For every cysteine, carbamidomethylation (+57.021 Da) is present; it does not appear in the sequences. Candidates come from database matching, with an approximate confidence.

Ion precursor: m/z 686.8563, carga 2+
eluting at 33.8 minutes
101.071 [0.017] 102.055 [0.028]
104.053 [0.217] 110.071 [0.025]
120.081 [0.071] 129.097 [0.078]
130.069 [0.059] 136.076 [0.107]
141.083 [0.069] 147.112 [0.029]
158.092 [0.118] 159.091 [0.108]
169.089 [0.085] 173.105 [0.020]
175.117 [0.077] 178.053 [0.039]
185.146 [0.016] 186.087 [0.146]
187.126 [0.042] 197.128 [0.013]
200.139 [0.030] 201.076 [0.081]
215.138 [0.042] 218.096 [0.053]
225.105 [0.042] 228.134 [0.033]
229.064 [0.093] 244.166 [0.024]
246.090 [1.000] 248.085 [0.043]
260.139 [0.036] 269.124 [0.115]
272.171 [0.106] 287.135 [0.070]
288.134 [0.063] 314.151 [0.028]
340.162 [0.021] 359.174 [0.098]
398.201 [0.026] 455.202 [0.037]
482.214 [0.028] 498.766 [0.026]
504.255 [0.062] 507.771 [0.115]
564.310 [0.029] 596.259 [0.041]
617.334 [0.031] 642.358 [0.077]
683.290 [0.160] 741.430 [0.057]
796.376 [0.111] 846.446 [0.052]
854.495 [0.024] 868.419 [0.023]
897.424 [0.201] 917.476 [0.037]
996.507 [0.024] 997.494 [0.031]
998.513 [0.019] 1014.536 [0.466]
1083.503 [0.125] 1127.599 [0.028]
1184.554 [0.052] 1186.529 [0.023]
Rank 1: MNIPATQLGNWK
Estimated probability: 0.99
Chemical formula: C61H97N17O17S
Calculated monoisotopic mass: 1371.6969 Da
Mass error: +0.8 ppm
Order not shown by the fragments: M1-N2, T6-Q7, G9-W11
Assigned peaks: 246.090 is b2+, 1014.536 is y9+, 104.053 is immonium M, 507.771 is y9++, 159.091 is immonium W, 359.174 is b3+, 229.064 is b2-NH3+, 504.255 is y4+, 218.096 is a2+, 846.446 is y7+, 917.476 is y8+, 228.134 is internal-NI, 617.334 is y5+, 200.139 is internal-NI-CO, 147.112 is y1+, 564.310 is y10++, 398.201 is internal-PATQ, 498.766 is y9-H2O++, 101.071 is immonium Q

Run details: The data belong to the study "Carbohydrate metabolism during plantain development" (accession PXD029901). Sample organism: Musa AAB Group. Lyophilized fruit pulp; phenol extraction with ammonium acetate precipitation; 20 µg protein trypsin digested, C18 spin column cleanup; Ultimate 3000 UPLC with Q Exactive Orbitrap; label-free quantification in Progenesis with Mascot search. Conditions of this sample: material: fruit pulp; extract: phenol extraction, ammonium acetate precipitation, tryptic digest. enzyme=trypsin. MS used: Q Exactive.